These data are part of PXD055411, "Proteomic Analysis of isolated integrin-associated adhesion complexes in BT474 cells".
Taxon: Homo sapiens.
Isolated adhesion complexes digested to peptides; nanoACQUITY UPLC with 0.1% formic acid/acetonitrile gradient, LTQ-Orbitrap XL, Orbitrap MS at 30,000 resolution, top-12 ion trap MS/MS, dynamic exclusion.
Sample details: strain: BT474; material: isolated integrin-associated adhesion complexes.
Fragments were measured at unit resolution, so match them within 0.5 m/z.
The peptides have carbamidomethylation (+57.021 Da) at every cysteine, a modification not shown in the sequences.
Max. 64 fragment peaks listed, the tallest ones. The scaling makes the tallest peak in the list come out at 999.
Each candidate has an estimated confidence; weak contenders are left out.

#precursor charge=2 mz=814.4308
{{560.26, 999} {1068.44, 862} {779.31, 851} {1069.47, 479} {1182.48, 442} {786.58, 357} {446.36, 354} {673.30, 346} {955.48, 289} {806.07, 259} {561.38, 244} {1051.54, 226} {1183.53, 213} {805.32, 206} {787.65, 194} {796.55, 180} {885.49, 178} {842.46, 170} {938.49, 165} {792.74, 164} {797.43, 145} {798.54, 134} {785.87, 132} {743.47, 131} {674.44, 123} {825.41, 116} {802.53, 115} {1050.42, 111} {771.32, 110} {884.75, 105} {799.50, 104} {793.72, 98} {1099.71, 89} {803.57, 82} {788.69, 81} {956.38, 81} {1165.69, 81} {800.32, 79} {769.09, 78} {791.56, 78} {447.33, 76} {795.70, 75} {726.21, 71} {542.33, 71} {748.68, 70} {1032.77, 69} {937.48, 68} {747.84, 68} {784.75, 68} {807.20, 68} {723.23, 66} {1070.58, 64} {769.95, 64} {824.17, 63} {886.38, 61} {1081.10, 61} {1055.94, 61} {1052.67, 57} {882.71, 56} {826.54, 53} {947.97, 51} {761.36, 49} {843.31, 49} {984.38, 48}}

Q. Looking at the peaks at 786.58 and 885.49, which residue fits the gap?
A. Gap of 98.91 observed, consistent with residue mass 99.07 for valine (V).

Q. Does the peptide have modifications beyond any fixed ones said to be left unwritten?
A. No reportable modification.

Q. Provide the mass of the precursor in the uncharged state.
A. 1626.847 Da = 2 × (m/z − 1.00728).

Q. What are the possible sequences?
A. GDNLETLVLLNPSDK (90%); else T[Phospho]PLAPLAPNLGK[Oxidation]PSR (5%)

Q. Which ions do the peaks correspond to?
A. 446.36 (y4); 560.26 (y5); 673.30 (y6); 786.58 (y7); 885.49 (y8); 1099.71 (y10); 785.87 (y14^2); 743.47 (b7); 842.46 (b8); 955.48 (b9); 1068.44 (b10); 1182.48 (b11); 542.33 (y5-18); 726.21 (b7-17); 825.41 (b8-17); 937.48 (b9-18); 938.49 (b9-17); 1051.54 (b10-17); 1165.69 (b11-17); 805.32 (precursor-18^2); 447.33 (y4 isotope); 561.38 (y5 isotope); 674.44 (y6 isotope); 787.65 (y7 isotope); 826.54 (b8-17 isotope); 843.31 (b8 isotope); 886.38 (y8 isotope); 956.38 (b9 isotope); 1052.67 (b10-17 isotope); 1069.47 (b10 isotope); 1183.53 (b11 isotope)

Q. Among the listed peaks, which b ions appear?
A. b7, b8, b9, b10 and b11.

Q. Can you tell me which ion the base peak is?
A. Assignment for m/z 560.26: y5, i.e. the last 5 residues (NPSDK), charge 1+.